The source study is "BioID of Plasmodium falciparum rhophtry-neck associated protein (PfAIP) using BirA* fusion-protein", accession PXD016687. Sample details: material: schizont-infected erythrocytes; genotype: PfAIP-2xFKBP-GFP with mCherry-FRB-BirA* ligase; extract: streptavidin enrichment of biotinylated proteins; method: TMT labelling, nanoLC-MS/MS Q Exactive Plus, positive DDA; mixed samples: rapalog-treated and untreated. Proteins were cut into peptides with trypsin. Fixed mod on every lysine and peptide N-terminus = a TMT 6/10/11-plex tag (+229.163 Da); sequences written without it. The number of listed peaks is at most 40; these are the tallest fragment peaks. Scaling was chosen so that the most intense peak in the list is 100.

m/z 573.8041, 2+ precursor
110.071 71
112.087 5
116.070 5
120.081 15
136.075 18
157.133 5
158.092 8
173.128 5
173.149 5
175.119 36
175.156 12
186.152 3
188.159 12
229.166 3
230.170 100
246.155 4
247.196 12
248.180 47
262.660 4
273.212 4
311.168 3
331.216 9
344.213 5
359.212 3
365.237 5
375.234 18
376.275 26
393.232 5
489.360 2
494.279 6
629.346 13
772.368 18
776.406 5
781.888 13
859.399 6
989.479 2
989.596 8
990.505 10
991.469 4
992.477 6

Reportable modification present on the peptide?
No, there is none to report.

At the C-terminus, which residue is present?
Arginine (R).

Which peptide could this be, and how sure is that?
TYYDSIR (prob. 95%)

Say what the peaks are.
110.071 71 n/a
112.087 5 imm. R-NH3
116.070 5 n/a
120.081 15 n/a
136.075 18 imm. Y
157.133 5 n/a
158.092 8 y_1-NH3
173.128 5 n/a
173.149 5 n/a
175.119 36 y_1
175.156 12 n/a
186.152 3 n/a
188.159 12 n/a
229.166 3 n/a
230.170 100 whole tag
246.155 4 n/a
247.196 12 n/a
248.180 47 n/a
262.660 4 n/a
273.212 4 n/a
311.168 3 n/a
331.216 9 b_1
344.213 5 n/a
359.212 3 n/a
365.237 5 n/a
375.234 18 y_3
376.275 26 n/a
393.232 5 n/a
489.360 2 n/a
494.279 6 b_2
629.346 13 a_3
772.368 18 b_4
776.406 5 n/a
781.888 13 n/a
859.399 6 b_5
989.479 2 n/a
989.596 8 n/a
990.505 10 n/a
991.469 4 n/a
992.477 6 n/a